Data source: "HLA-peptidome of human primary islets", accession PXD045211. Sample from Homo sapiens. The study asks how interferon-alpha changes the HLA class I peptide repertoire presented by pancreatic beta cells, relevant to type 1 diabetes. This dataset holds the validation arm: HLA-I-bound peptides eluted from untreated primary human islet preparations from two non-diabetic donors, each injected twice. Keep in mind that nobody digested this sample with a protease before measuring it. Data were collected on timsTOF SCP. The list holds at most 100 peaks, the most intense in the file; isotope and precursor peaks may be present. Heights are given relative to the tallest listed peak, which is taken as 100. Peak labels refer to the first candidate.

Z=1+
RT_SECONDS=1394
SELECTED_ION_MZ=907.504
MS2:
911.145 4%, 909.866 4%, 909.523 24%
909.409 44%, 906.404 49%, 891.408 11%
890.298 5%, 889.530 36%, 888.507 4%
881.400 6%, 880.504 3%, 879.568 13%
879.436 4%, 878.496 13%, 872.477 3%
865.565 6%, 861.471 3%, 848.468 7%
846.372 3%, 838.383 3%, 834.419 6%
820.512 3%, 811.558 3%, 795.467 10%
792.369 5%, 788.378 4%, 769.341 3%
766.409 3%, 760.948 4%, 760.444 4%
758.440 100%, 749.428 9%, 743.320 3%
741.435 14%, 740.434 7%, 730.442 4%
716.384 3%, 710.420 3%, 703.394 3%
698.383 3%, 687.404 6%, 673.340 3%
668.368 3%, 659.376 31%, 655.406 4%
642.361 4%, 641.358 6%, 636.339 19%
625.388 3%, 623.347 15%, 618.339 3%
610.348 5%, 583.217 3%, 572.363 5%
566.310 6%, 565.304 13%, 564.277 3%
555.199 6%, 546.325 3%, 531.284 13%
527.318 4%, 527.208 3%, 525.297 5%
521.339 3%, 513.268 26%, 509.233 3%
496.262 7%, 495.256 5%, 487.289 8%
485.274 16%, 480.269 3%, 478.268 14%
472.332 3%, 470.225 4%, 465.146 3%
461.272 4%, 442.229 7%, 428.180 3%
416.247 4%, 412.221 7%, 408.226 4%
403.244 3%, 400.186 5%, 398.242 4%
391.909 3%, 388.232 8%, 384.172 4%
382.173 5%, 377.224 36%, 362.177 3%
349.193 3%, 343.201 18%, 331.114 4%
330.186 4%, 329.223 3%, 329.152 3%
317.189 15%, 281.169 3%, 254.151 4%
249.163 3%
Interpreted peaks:
mz,ion
758.440,b8
377.224,y3
659.376,b7
513.268,b6-H2O
636.339,y6
343.201,b4
317.189,internal STK
741.435,b8-NH3
478.268,y4
565.304,y5
531.284,b6
749.428,y7
412.221,b5-H2O
740.434,b8-H2O
566.310,y5 13C
641.358,b7-H2O
730.442,a8
416.247,internal STKV
642.361,b7-H2O 13C
618.339,y6-H2O
329.223,internal TKV
ID: SAIASTKVM (99%)
Modifications: none; Chemical formula: C38H70N10O13S; Monoisotopic mass: 906.4845 Da; Share of listed intensity explained: 41%; Bond coverage: 7 of 8; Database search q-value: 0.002; Source protein: Armadillo repeat-containing protein 1 (ARMC1, Q9NVT9); Precursor neutral mass: 906.497 Da; Stretches of unproven order: S1-A2